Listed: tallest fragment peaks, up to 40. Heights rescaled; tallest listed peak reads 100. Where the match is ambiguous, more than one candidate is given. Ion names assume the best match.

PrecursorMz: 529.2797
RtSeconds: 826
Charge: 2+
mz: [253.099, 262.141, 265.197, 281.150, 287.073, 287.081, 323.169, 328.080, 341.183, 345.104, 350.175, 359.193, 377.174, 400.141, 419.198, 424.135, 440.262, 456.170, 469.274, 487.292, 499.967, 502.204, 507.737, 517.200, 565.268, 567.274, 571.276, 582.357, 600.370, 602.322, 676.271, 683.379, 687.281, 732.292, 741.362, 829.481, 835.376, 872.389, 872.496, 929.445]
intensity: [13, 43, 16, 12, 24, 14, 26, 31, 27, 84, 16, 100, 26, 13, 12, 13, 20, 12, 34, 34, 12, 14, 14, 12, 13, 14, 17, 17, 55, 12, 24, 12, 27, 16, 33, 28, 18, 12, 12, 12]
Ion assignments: 262.141 -> y2 | 328.080 -> b3-NH3 | 341.183 -> y3-H2O | 345.104 -> b3 | 359.193 -> y3 | 469.274 -> y4-H2O | 487.292 -> y4 | 571.276 -> b5 | 582.357 -> y5-H2O | 600.370 -> y5
Assignment: NDDLLKPDK
Est. probability: 99%
Other possibilities: none in contention
Modified residues: none | Formula: C45H76N12O17 | Backbone bonds with an ion: 5 of 8 | Stretches of unproven order: N1-D3, D8-K9

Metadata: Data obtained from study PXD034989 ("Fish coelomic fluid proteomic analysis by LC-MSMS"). The peptides result from digestion with trypsin. Instrument | timsTOF Pro.